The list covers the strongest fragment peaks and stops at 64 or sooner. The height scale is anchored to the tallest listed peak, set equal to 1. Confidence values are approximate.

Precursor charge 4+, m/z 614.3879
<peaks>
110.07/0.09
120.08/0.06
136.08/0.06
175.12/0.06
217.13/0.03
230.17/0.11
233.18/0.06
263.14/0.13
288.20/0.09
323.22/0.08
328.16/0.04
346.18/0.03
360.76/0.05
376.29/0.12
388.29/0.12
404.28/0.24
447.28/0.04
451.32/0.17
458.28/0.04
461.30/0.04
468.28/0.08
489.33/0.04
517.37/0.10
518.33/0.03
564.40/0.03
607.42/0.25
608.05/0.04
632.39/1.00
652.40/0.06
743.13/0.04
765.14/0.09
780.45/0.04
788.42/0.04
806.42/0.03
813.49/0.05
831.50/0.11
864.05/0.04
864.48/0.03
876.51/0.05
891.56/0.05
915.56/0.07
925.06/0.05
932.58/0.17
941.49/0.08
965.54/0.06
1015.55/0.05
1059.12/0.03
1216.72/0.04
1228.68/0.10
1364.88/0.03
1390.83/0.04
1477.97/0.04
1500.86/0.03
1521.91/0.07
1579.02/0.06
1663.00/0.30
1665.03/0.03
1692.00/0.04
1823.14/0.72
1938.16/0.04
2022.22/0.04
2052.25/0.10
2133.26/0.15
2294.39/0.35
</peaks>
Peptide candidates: {"[TMTpro]-VLDPFTIK[TMTpro]PLDRK[TMTpro]": "secure, 99%"}
PTMs: a TMTpro tag on the N-terminus, a TMTpro tag on K8 and a TMTpro tag on K13 | Error: +1.4 ppm | Bonds covered: 9 of 12 | From protein: Transketolase (Tkt, P40142) | Protein's organism: Mus musculus | Observed mass: 2453.522 Da
Fragment assignments: 120.08 is imm. F, 328.16 is int PFT-18, 346.18 is int PFT, 376.29 is a_1, 404.28 is b_1, 451.32 is y_1, 458.28 is y_5-17^2, 517.37 is b_2, 607.42 is y_2, 632.39 is b_3, 876.51 is b_5, 891.56 is int PFTIK[TMTpro], 915.56 is y_5-17, 932.58 is y_5, 1364.88 is y_6, 1477.97 is y_7, 1579.02 is y_8, 1823.14 is y_10, 1938.16 is y_11

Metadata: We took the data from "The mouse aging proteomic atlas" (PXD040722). The origin of the sample is Mus musculus. The sample: strain: C57BL/6J; genotype: wild type; mixed in run: ages 6, 15, 24 and 30 months. Digestion was done with trypsin. Measurements were performed with Orbitrap Fusion Lumos as the instrument.